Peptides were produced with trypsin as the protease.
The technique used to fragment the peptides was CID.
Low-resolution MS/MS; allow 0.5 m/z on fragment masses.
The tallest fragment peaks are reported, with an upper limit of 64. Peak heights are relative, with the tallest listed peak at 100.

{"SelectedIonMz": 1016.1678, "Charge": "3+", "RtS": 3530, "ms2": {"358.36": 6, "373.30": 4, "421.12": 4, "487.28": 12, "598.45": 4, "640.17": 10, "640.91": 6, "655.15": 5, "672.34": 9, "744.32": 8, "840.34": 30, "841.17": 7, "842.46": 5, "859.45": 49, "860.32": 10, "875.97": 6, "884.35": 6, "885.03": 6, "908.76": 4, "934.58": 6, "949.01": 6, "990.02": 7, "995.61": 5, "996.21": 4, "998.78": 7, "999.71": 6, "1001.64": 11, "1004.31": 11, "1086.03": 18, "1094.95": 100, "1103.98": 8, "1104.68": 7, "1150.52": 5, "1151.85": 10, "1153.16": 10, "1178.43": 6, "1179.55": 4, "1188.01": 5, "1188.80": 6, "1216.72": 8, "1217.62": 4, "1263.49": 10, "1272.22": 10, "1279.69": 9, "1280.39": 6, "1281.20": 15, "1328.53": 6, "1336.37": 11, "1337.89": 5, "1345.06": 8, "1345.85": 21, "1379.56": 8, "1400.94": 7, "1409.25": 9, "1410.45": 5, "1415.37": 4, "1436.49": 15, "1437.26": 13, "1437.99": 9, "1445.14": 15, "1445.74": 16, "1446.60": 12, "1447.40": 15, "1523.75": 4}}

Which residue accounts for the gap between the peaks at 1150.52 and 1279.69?
Spacing 129.17 -> glutamate (E), residue mass 129.04.

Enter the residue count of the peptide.
24 residues long.

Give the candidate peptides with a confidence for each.
1. (tmt)-QEQEDYQEMLQSLAQRPAPANTNR (prob. 99%)

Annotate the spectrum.
y6 672.34; y8 840.34; y17++ 949.01; y21++ 1216.72; y23++ 1345.06; b1 358.36; b2 487.28; b4 744.32; b5 859.45; b7 1150.52; b8 1279.69; b16++ 1103.98; b18++ 1188.01; b23++ 1436.49; y23-H2O++ 1336.37; b5-NH3 842.46; y19-NH3++ or y19-H2O++ 1086.03; y19++ or b16-H2O++ 1094.95; y8 isotope 841.17; b5 isotope 860.32

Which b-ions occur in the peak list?
b1, b2, b4, b5, b7, b8, b16, b18 and b23.

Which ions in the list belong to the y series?
y6, y8, y17, y21 and y23.